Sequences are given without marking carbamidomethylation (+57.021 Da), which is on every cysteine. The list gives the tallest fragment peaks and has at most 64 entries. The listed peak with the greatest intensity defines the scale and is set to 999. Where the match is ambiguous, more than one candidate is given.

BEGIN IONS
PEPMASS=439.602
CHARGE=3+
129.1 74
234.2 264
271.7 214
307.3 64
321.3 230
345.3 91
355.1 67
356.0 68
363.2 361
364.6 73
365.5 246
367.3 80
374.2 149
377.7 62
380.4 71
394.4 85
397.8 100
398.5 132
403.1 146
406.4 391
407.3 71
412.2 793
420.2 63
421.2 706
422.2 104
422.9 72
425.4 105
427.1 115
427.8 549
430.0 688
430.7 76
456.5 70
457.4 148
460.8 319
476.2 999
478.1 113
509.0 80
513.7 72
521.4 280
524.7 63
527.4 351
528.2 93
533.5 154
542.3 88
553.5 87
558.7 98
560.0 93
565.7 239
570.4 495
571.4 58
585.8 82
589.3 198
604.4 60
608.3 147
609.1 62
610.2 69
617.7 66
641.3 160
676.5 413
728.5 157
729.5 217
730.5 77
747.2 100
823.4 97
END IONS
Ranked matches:
  KLSAGIASILESK | very strong
Mods: none
Intensity explained: 39%
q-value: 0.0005
Assignments:
129.1  y1-H2O
234.2  y2
321.3  b7²⁺
363.2  y3
374.2  y7²⁺
421.2  b9²⁺
457.4  b5
476.2  y4
478.1  b10²⁺
533.5  b11-H2O²⁺
542.3  b11²⁺
570.4  b6
589.3  y5
676.5  y6
728.5  b8
729.5  y7-H2O

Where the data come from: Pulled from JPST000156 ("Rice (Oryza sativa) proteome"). Sample species: Oryza sativa. Sample conditions: material: undifferentiated cultured cells; extract: tryptic digest; fraction: IEF fraction 5. The enzyme used for digestion was trypsin. Instrument used: LTQ Orbitrap. Fragments were measured at unit resolution, so match them within 0.5 m/z.